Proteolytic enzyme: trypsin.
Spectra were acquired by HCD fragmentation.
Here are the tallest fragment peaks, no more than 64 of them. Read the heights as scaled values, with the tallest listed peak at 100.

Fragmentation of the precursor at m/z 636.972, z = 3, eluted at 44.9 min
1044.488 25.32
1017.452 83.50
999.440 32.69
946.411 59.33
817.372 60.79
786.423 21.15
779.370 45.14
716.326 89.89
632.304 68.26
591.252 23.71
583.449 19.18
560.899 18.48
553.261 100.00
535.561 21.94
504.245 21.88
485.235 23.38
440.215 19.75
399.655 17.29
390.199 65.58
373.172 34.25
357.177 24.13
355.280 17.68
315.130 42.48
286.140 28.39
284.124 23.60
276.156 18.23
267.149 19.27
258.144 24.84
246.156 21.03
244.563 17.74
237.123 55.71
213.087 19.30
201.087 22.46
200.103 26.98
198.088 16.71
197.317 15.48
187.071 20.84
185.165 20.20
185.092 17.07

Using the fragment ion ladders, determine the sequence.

The precursor at m/z 636.972, charge 3+, has a neutral mass of 1907.894 Da.

y ions: C-terminus first, starting mass water plus a proton (19.018):
y2 276.156: +257.138 = a gap that may be E + K, or R + T (this step gives no order)
y3 390.199: +114.043 = N
y4 553.261: +163.062 = Y
y5 716.326: +163.065 = Y
y6 817.372: +101.046 = T
y7 946.411: +129.039 = E
y8 1017.452: +71.041 = A
Going from the last y ion to the whole peptide (MH+): 891.45 = a gap, left open

The b ions, taken from the N-terminus, build up from a proton (1.007):
b? 286.140: +285.133 = a gap that may be E + R, or V + W (this step gives no order)
b? 357.177: +71.037 = A
b? 485.235: +128.058 = Q
b? 632.304: +147.069 = F
b? 779.370: +147.066 = F

Joining the ladders at b 779.370 and y 1017.452: 113.09 = L/I

From these steps alone: [gap 285.133]AQFFLAETYYN[gap 257.138]. I and L are not distinguished.

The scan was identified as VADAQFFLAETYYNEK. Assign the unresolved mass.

285.133: VAD, 285.132 by calculation
257.138: EK, 257.138 by calculation
The whole peptide comes to 1907.894 Da, against 1907.894 measured.

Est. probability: 0.99
Peak identities: 553.26 y(4) | 716.33 y(5) | 1017.45 y(8) | 632.30 b(6) | 390.20 y(3) | 817.37 y(6) | 946.41 y(7) | 779.37 b(7) | 315.13 internal-DAQ | 373.17 y(3)-NH3 | 999.44 y(8)-H2O | 286.14 b(3) | 200.10 internal-AQ | 258.14 a(3) | 357.18 b(4) | 485.24 b(5) | 201.09 internal-AE | 187.07 internal-AD | 276.16 y(2)